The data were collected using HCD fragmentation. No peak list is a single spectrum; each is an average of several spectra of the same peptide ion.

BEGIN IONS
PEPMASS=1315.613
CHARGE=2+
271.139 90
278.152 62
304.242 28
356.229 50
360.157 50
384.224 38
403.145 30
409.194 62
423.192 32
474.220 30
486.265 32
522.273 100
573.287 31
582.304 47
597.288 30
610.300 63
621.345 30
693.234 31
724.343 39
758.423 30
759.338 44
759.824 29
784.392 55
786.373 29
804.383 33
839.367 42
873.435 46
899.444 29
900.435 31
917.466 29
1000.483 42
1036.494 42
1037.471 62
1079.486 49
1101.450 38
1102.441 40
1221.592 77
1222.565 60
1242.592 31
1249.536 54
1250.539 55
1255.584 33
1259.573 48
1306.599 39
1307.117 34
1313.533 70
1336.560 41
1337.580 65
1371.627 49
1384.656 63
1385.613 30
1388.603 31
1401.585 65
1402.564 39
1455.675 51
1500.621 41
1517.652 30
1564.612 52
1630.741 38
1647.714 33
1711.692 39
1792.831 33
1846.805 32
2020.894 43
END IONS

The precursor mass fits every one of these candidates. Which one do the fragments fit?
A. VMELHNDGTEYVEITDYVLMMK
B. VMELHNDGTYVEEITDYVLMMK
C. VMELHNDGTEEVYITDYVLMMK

The answer is B.

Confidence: secure
Ion assignments: 278.152 (y2), 409.194 (y3), 522.273 (y4), 621.345 (y5), 784.392 (y6), 899.444 (y7), 1000.483 (y8), 1242.592 (y10), 1371.627 (y11), 2020.894 (y17), 1079.486 (y18^2), 360.157 (b3), 610.300 (b5), 724.343 (b6), 839.367 (b7), 1259.573 (b11), 1388.603 (b12), 1517.652 (b13), 759.338 (b13^2), 1630.741 (b14), 1846.805 (b16), 1500.621 (b13-NH3), 582.304 (a5), 1306.599 (prec-H2O^2), 1307.117 (prec-NH3^2), 900.435 (y7 isotope)